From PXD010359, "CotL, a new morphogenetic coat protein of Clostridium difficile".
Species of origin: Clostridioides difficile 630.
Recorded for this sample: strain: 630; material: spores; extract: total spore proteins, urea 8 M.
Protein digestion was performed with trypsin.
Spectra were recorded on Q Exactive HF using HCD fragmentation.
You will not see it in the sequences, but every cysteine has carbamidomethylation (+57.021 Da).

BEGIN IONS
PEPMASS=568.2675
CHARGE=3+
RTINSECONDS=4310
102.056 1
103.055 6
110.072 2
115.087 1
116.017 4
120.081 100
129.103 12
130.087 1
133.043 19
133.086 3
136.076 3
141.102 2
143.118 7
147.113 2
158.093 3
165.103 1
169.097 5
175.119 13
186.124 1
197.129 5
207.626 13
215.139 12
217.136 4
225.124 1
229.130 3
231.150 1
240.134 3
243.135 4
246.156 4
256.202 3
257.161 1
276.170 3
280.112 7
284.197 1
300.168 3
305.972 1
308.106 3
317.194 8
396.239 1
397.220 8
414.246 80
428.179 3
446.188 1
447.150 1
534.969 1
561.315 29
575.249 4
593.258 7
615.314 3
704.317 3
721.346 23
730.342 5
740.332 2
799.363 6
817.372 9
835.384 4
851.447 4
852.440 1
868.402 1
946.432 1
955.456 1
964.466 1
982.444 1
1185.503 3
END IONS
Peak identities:
102.056 a(1)
120.081 imm. F
133.043 imm. C(cam)
141.102 internal PA-CO
158.093 y(1)-NH3
169.097 internal PA
175.119 y(1)
207.626 y(4)(2+)
215.139 a(2)
225.124 b(2)-H2O
229.130 y(2)-NH3
240.134 internal PAA
243.135 b(2)
246.156 y(2)
276.170 internal FK
280.112 internal FC-CO
300.168 y(3)-NH3
308.106 internal FC
317.194 y(3)
396.239 y(4)-H2O
397.220 y(4)-NH3
414.246 y(4)
446.188 internal KDDS
561.315 y(5)
593.258 y(10)(2+)
615.314 b(5)-H2O
704.317 y(6)-NH3
721.346 y(6)
730.342 b(6)-H2O
817.372 b(7)-H2O
835.384 b(7)
955.456 y(8)
982.444 b(8)
1185.503 y(10)
Possible sequences:
1) ELFKDDSFCFPAAR, confident
PTMs: only the fixed ones | Chemical formula: C77H111N19O23S | Monoisotopic mass: 1701.7821 Da | Intensity explained: 81% | Cleavages seen: 10 of 13 | Source protein: Methionine--tRNA ligase (metG, Q181D9) | Location: 174-187 | Neutral mass: 1701.781 Da | Order taken from the database: E1-L2, F3-K4